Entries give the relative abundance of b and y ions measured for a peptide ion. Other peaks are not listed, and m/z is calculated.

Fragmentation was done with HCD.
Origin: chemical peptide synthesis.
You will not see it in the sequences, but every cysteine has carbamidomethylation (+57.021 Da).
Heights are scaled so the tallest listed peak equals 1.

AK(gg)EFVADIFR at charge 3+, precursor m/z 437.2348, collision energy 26
621.3355  1.000 "y(5)+"
550.2984  0.780 "y(4)+"
590.2933  0.560 "b(4)+"
435.2714  0.400 "y(3)+"
689.3617  0.380 "b(5)+"
322.1874  0.280 "y(2)+"
443.2249  0.090 "b(3)+"
311.1714  0.070 "y(5)++"
720.4039  0.070 "y(6)+"
175.1190  0.060 "y(1)+"
875.4258  0.060 "b(7)+"
314.1823  0.040 "b(2)+"
760.3988  0.040 "b(6)+"
345.1845  0.030 "b(5)++"
218.1394  0.020 "y(3)++"
275.6528  0.020 "y(4)++"
295.6503  0.020 "b(4)++"
360.7056  0.010 "y(6)++"
380.7030  0.010 "b(6)++"

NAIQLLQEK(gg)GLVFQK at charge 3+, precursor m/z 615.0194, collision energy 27
829.4854  1.000 "y(13)++"
186.0873  0.840 "b(2)+"
299.1714  0.720 "b(3)+"
772.9434  0.690 "y(12)++"
422.2398  0.620 "y(3)+"
691.4138  0.590 "y(6)+"
708.9141  0.450 "y(11)++"
521.3082  0.390 "y(4)+"
147.1128  0.360 "y(1)+"
652.3721  0.350 "y(10)++"
1190.6528  0.240 "y(9)+"
275.1714  0.220 "y(2)+"
1062.5942  0.220 "y(8)+"
933.5516  0.210 "y(7)+"
595.8300  0.180 "y(9)++"
540.3140  0.170 "b(5)+"
261.1577  0.140 "y(4)++"
865.0040  0.140 "y(14)++"
467.2794  0.130 "y(7)++"
1303.7368  0.130 "y(10)+"
531.8007  0.120 "y(8)++"
653.3981  0.100 "b(6)+"
427.2299  0.070 "b(4)+"
1416.8209  0.070 "y(11)+"
634.3923  0.050 "y(5)+"

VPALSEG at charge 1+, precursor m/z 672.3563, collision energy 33
268.1656  1.000 "b(3)+"
573.2878  0.680 "y(6)+"
197.1284  0.430 "b(2)+"
381.2496  0.390 "b(4)+"
468.2816  0.180 "b(5)+"
597.3243  0.140 "b(6)+"
292.1139  0.110 "y(3)+"
405.1980  0.100 "y(4)+"
205.0819  0.070 "y(2)+"